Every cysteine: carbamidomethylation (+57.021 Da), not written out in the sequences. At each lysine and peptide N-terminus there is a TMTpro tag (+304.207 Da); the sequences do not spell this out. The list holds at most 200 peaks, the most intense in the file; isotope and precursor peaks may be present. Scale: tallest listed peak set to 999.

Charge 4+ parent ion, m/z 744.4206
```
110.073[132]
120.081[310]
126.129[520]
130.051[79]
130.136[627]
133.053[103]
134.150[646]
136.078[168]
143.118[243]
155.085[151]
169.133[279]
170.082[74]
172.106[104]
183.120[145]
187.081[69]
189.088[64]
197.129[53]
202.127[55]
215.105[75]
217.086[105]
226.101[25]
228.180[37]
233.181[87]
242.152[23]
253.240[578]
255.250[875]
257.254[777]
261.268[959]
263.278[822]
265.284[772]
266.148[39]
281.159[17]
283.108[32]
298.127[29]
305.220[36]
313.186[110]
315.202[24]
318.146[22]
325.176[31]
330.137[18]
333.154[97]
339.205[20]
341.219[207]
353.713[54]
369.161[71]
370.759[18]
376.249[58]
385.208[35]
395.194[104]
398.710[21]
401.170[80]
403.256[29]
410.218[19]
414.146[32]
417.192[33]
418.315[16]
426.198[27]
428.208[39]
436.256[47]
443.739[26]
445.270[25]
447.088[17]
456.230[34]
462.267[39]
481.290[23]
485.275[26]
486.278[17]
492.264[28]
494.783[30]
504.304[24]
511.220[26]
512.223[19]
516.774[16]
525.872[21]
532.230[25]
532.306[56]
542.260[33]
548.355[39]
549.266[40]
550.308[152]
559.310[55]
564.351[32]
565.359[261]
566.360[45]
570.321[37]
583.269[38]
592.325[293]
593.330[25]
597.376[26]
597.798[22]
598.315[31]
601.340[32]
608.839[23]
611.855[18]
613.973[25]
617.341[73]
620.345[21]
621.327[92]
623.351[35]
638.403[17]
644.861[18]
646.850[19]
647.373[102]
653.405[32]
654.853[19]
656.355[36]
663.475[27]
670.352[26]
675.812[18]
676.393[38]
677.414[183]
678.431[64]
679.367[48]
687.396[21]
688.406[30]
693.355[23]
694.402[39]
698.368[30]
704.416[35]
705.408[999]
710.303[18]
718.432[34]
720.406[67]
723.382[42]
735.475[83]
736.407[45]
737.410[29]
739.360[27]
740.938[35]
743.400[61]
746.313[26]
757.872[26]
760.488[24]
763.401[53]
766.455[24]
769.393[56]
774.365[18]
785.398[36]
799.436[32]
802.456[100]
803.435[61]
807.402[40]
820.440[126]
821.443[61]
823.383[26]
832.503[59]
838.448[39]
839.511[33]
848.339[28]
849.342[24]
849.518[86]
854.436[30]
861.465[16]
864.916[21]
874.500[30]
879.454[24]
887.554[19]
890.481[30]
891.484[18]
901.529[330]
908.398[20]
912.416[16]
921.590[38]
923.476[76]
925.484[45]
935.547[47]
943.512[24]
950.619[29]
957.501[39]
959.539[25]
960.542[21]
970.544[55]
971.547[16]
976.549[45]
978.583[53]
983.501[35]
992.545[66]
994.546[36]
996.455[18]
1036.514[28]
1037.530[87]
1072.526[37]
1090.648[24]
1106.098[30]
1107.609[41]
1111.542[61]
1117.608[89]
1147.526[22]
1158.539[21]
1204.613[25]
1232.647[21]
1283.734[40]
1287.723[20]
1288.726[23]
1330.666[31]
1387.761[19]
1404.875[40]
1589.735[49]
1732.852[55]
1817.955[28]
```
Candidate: ASELPVSEVAGILQADLQNGLNK
Probability correct: 90%
PTMs: only the fixed ones | Elemental formula: C118[13C]14H222N30[15N]4O42 | Monoisotopic mass: 2973.6632 Da | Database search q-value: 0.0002 | Order taken from the database: S2-E3, S7-E8, V9-A10, G11-D16, L17-Q18, G20-L21, N22-K23
Peaks accounted for: 126.129 (reporter), 130.136 (reporter), 134.150 (reporter), 376.249 (b1+), 445.270 (b2-H2O+), 565.359 (y2+), 566.360 (y2+ M+1), 592.325 (b3+), 593.330 (b3+ M+1), 677.414 (a4+), 687.396 (b4-H2O+), 705.408 (b4+), 718.432 (y4-NH3+), 735.475 (y4+), 802.456 (b5+), 849.518 (y5+), 901.529 (b6+), 970.544 (b7-H2O+), 971.547 (b7-H2O+ M+1), 1090.648 (y7+), 1117.608 (b8+), 1287.723 (b10+), 1288.726 (b10+ M+1), 1387.761 (y10-NH3+)

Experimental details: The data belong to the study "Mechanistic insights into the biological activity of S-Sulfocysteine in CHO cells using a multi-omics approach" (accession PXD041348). The sample is from Cricetulus griseus. Conditions of this sample: run type: fraction series; strain: CHO-K1 GS; material: cells; extract: tryptic peptides, high pH reversed-phase fraction; fraction: fraction 3. Enzyme used for proteolysis: trypsin. Mass spectrometer: timsTOF Pro.